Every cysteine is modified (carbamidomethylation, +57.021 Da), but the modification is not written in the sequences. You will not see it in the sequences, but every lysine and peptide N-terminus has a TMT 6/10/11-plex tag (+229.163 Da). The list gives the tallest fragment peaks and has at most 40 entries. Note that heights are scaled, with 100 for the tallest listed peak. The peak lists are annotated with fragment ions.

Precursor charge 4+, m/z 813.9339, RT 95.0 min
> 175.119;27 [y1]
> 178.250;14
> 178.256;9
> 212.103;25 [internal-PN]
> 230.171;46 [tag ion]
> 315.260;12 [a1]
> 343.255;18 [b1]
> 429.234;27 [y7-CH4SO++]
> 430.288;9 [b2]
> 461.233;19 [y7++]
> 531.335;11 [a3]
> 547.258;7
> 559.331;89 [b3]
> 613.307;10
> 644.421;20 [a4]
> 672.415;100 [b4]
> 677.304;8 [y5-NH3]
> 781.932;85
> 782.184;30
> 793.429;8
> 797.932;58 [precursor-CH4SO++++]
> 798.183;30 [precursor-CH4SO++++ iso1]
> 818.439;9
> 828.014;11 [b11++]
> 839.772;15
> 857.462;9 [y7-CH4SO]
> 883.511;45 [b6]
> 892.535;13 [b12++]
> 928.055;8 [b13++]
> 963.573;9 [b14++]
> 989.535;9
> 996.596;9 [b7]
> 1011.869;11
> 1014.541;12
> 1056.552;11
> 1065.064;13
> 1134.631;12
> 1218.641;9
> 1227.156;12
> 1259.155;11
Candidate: LSEIPNITSIKEAAGSM(+15.99)DQVSEM(+15.99)RR, confident, 99%
Chemical formula: C130[13C]8H236N36[15N]2O47S2
Monoisotopic mass: 3251.6896 Da
Bonds covered: 12 of 24
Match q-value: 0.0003
Protein: 4-hydroxy-tetrahydrodipicolinate synthase (dapA, B8FQY8)
Residues: 152-176
Protein's organism: Desulfitobacterium hafniense
Observed mass: 3251.706 Da
Stretches of unproven order: P5-N6, T8-K11, G15-D18, Q19-R24

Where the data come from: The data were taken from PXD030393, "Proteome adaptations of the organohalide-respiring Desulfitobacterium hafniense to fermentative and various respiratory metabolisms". The analysed material came from Desulfitobacterium hafniense DCB-2. Recorded for this sample: strain: DCB-2; material: cells; extract: OFF-Gel peptide fraction; fraction: 03. The digestion used trypsin. Instrument used: Orbitrap Fusion Lumos. Fragmentation used: HCD.